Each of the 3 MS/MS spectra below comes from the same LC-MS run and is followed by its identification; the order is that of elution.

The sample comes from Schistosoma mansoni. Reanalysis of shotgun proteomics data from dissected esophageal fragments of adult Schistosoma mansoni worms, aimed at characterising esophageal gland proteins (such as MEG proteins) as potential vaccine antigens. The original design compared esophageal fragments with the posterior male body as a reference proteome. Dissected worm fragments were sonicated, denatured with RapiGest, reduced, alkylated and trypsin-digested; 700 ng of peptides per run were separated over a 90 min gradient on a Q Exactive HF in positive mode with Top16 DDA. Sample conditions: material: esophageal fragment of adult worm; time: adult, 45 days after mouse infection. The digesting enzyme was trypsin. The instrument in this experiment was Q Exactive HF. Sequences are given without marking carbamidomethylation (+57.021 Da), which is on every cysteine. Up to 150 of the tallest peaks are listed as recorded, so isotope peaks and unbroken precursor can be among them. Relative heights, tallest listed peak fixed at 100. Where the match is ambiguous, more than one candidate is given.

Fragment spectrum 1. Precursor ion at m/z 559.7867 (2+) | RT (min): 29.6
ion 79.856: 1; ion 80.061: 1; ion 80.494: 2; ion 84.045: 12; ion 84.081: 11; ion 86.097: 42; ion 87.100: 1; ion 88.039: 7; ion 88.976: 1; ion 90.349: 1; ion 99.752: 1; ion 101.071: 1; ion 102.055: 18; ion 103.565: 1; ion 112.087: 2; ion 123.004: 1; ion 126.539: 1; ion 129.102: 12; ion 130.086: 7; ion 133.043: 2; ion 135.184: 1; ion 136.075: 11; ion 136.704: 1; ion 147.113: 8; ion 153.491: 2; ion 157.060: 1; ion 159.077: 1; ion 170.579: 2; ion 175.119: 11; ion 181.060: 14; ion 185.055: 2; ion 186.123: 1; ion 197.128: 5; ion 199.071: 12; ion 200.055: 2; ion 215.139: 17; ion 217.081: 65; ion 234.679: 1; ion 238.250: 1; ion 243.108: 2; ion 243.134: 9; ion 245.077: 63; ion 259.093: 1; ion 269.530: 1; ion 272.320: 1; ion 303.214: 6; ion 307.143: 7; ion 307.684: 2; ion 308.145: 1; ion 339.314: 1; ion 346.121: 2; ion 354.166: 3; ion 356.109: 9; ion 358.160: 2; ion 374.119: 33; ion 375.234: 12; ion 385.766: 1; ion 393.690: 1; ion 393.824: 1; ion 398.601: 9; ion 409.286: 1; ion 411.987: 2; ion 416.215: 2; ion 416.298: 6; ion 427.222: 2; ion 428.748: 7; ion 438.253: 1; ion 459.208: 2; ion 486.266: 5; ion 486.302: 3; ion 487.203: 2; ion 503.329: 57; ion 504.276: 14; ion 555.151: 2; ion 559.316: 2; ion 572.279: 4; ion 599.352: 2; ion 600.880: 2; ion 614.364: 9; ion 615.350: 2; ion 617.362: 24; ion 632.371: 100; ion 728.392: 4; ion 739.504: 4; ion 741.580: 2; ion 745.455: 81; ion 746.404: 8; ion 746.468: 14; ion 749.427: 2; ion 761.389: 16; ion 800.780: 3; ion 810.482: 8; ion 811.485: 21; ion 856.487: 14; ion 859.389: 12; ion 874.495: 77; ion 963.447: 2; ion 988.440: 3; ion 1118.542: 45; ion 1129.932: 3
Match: DEELESLRK
Estimated confidence: 99%
Close rivals: nothing close
Monoisotopic mass: 1117.5615 Da | Precursor error: -2.4 ppm | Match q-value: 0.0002 | Precursor neutral mass: 1117.559 Da
Peak identities: [(147.113, "y1"), (303.214, "y2"), (416.298, "y3"), (503.329, "y4"), (632.371, "y5"), (745.455, "y6"), (874.495, "y7"), (245.077, "b2"), (374.119, "b3"), (487.203, "b4"), (129.102, "y1-H2O"), (130.086, "y1-NH3"), (486.302, "y4-NH3"), (614.364, "y5-H2O"), (615.350, "y5-NH3"), (307.684, "y5-H2O(2+)"), (856.487, "y7-H2O"), (428.748, "y7-H2O(2+)"), (356.109, "b3-H2O"), (88.039, "a1"), (217.081, "a2"), (346.121, "a3"), (459.208, "a4"), (215.139, "int EL-CO"), (243.134, "int EL"), (259.093, "int EE"), (486.266, "int ESLR"), (84.045, "imm. E-H2O"), (84.081, "imm. K-NH3"), (86.097, "imm. L/I"), (102.055, "imm. E"), (112.087, "imm. R-NH3"), (87.100, "imm. L/I 13C")]

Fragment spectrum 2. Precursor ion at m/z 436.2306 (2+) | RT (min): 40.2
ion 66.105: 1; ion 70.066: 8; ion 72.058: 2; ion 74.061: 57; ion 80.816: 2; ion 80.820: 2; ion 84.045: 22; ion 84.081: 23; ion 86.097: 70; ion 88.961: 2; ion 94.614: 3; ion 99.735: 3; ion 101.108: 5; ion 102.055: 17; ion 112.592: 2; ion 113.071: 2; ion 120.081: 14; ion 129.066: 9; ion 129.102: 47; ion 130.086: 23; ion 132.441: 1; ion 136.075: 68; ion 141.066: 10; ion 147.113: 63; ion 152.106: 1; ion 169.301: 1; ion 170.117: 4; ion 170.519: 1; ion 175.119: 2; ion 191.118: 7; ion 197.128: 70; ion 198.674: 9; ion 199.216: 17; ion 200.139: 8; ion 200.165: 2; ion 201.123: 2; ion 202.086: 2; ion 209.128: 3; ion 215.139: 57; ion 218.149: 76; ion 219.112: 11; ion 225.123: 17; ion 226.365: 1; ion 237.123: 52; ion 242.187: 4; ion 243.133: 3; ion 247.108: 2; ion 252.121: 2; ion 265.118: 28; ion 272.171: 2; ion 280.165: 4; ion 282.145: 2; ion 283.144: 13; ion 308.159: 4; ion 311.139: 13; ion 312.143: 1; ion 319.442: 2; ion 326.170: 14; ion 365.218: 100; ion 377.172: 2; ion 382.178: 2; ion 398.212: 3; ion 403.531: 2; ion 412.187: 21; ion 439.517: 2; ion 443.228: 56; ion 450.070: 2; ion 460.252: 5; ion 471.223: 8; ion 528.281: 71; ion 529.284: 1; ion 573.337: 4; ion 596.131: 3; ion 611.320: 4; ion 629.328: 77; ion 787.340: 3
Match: ELTYFAK
Estimated confidence: 99%
Close rivals: nothing close
Monoisotopic mass: 870.4487 Da | Precursor error: -2.4 ppm | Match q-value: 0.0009 | Precursor neutral mass: 870.447 Da
Peak identities: [(147.113, "y1"), (218.149, "y2"), (365.218, "y3"), (528.281, "y4"), (629.328, "y5"), (243.133, "b2"), (129.102, "y1-H2O"), (130.086, "y1-NH3"), (200.139, "y2-H2O"), (201.123, "y2-NH3"), (611.320, "y5-H2O"), (225.123, "b2-H2O"), (326.170, "b3-H2O"), (102.055, "a1"), (215.139, "a2"), (191.118, "int FA-CO"), (219.112, "int FA"), (237.123, "int TY-CO"), (247.108, "int TY-H2O"), (265.118, "int TY"), (283.144, "int YF-CO"), (311.139, "int YF"), (382.178, "int YFA"), (412.187, "int TYF"), (74.061, "imm. T"), (84.045, "imm. E-H2O"), (84.081, "imm. K-NH3"), (86.097, "imm. L/I"), (101.108, "imm. K"), (120.081, "imm. F"), (136.075, "imm. Y"), (312.143, "int YF 13C"), (529.284, "y4 13C")]

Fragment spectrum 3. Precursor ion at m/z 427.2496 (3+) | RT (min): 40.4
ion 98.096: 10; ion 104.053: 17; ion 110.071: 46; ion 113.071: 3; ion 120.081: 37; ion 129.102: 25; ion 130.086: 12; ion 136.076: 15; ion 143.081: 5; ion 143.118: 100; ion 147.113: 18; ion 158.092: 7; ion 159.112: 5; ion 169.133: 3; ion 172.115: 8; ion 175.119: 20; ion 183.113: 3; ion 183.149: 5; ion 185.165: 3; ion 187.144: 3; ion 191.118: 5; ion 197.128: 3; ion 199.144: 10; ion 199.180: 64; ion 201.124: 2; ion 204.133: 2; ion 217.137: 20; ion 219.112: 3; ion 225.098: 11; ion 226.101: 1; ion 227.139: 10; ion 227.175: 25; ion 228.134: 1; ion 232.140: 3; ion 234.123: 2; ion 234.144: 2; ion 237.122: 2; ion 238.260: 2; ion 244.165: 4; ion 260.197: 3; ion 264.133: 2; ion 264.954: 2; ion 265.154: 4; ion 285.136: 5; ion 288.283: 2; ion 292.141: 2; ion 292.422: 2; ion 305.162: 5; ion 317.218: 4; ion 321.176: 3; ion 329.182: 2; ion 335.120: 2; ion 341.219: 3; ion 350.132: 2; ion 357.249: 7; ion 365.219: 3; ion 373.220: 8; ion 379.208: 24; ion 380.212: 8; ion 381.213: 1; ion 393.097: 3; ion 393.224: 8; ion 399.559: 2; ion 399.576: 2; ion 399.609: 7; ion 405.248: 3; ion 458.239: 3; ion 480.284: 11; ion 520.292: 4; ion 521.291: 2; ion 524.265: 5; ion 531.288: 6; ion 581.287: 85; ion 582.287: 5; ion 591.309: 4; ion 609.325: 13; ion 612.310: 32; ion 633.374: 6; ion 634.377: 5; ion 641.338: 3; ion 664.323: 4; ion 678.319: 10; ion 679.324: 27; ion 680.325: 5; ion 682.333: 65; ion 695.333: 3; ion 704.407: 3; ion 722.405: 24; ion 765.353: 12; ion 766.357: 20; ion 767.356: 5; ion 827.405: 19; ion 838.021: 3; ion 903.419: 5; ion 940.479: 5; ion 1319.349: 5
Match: LLLLNTPGHSSK
Estimated confidence: 99%
Close rivals: nothing close
Monoisotopic mass: 1278.7296 Da | Precursor error: -2.0 ppm | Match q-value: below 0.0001 | Precursor neutral mass: 1278.727 Da
Peak identities: [(147.113, "y1"), (234.144, "y2"), (321.176, "y3"), (458.239, "y4"), (612.310, "y6"), (827.405, "y8"), (940.479, "y9"), (227.175, "b2"), (480.284, "b9(2+)"), (129.102, "y1-H2O"), (130.086, "y1-NH3"), (199.180, "a2"), (292.141, "int PGH"), (329.182, "int LNT"), (341.219, "int LLN"), (110.071, "imm. H")]